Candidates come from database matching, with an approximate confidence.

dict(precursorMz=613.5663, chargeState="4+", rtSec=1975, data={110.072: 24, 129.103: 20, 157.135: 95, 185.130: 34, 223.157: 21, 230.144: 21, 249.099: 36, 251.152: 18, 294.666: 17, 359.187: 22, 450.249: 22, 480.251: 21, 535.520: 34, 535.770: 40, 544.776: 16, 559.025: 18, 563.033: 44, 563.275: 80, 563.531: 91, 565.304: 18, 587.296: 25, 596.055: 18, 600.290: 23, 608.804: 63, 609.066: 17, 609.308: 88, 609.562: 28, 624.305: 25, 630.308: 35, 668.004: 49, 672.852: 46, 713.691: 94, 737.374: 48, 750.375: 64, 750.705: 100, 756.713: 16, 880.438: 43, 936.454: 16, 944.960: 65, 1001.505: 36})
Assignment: AIQHIEGTQEKQELEEEQRR
How sure: 0.99
Other possibilities: none found
Modifications: none
Elemental formula: C101H167N33O38
Theoretical neutral mass: 2450.2150 Da
Precursor mass error: +8.6 ppm
Matched intensity: 67%
Cleavages seen: 13 of 19
Protein: Transcription factor AP-4 (TFAP4, Q01664)
Location: 275-294
Organism: Homo sapiens
Order taken from the database: A1-I2, G7-Q9, L14-E15, Q18-R20
Ion assignments: imm H at 110.07; a2 at 157.14; b2 at 185.13; internal HI-CO at 223.16; y3²⁺ at 230.14; internal HI at 251.15; y4²⁺ at 294.67; y5²⁺ at 359.19; b4 at 450.25; y7²⁺ at 480.25; y17⁴⁺ at 535.52; y8-H2O²⁺ at 535.77; y8²⁺ at 544.78; y14³⁺ at 587.30; y9-NH3²⁺ at 600.29; y9²⁺ at 608.80; prec-H2O⁴⁺ at 609.07; prec-NH3⁴⁺ at 609.31; prec-NH3⁴⁺ iso1 at 609.56; y15³⁺ at 630.31; y16³⁺ at 668.00; y10²⁺ at 672.85; y17³⁺ at 713.69; y11²⁺ at 737.37; y14²⁺ at 880.44; y15-NH3²⁺ at 936.45; y15²⁺ at 944.96; y16²⁺ at 1001.51

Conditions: The origin of the sample is Homo sapiens. The fragmentation method was HCD.